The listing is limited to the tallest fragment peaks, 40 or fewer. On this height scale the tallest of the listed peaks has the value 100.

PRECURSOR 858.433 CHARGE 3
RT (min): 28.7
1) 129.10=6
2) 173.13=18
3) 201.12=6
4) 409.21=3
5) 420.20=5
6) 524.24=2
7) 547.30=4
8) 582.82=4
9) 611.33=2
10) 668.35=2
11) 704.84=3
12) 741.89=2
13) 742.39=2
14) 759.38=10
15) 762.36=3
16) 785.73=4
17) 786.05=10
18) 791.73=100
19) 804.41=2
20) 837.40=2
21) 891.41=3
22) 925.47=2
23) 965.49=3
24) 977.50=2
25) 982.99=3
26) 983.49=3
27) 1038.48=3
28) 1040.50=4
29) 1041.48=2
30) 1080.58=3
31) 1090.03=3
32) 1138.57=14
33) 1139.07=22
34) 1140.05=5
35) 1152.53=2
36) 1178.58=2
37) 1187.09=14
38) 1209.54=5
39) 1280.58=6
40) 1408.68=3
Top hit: SLPPVDDELAKKAGNFENLDNMR
Confidence in the match: 99%
Mods: none
Formula: C110H177N31O38S
Order not fixed by the main ion series: S1-L2, E8-L9, A10-K11, N18-D20, N21-R23
Assigned peaks: 420.20: y3 | 762.36: y6 | 891.41: y7 | 1038.48: y8 | 1152.53: y9 | 1209.54: y10 | 1280.58: y11 | 1408.68: y12 | 704.84: y12^2+ | 804.41: y14^2+ | 925.47: y16^2+ | 982.99: y17^2+ | 1040.50: y18^2+ | 1090.03: y19^2+ | 1138.57: y20^2+ | 759.38: y20^3+ | 1187.09: y21^2+ | 791.73: y21^3+ | 201.12: b2 | 1178.58: y21-NH3^2+ | 173.13: a2 | 409.21: internal PPVD | 524.24: internal PPVDD | 983.49: y17^2+ M+1 | 1139.07: y20^2+ M+1

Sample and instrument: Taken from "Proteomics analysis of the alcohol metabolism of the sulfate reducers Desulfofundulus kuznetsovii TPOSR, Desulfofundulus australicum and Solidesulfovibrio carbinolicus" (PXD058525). Sample conditions: material: cells; genotype: wild type; treatment: electron donor: ethanol; dose: 20 mM; medium: sulfate basal medium with cobalt and vitamin B12; time: mid-exponential phase. The proteins had been digested by trypsin. The peptide ions were fragmented by HCD; the mass spectrometer was Orbitrap Exploris 480.